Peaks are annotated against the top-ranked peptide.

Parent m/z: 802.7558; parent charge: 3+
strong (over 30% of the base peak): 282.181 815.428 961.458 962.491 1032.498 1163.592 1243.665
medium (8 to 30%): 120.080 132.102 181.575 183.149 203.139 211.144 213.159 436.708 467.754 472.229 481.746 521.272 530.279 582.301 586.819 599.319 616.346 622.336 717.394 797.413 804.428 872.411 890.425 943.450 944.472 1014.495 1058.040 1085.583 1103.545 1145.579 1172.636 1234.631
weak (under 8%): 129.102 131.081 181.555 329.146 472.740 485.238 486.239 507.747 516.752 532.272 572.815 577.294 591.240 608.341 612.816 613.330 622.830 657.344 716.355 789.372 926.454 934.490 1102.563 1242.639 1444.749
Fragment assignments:
y1 +L: 132.102
y2 +A: 203.139
y13: 1163.592
y13++: 582.301
y14 +A: 1234.631
y16 +PL: 1444.749
b6: 532.272
b8 +PS: 716.355
b9 +V: 815.428
b10 +F: 962.491
b10++: 481.746
b11++ +P: 530.279
b12 +L: 1172.636
b12++: 586.819
b13 +A: 1243.665
b13++: 622.336
b24++: 1102.563
y13-H2O: 1145.579
b4-H2O: 329.146
b9-H2O: 797.413
b10-H2O: 944.472
b10-H2O++: 472.740
b11-H2O++: 521.272
b13-H2O++: 613.330
b23-H2O++: 1058.040
a2: 131.081
PL-CO internal: 183.149
PL internal: 211.144
PLA internal: 282.181
immonium F: 120.080
First choice: SASTKGPSVFPLAPSSKSTSGGTAAL 0.90
Modifications: none
Elemental formula: C104H172N28O37
Monoisotopic mass: 2405.2438 Da
Mass error: +0.7 ppm
Matched intensity: 63%
Bond coverage: 9 of 25
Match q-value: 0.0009
Protein match: Immunoglobulin gamma-1 heavy chain (P0DOX5)
Neutral mass: 2405.246 Da
Peptide ends: one end was not made by the enzyme
Residues whose order the peaks leave open: S1-G6, P7-S8, P14-A24

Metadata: Source organism: Homo sapiens. The peptides come from proteins digested with chymotrypsin. MS2 spectra: HCD, acquired on Orbitrap Eclipse.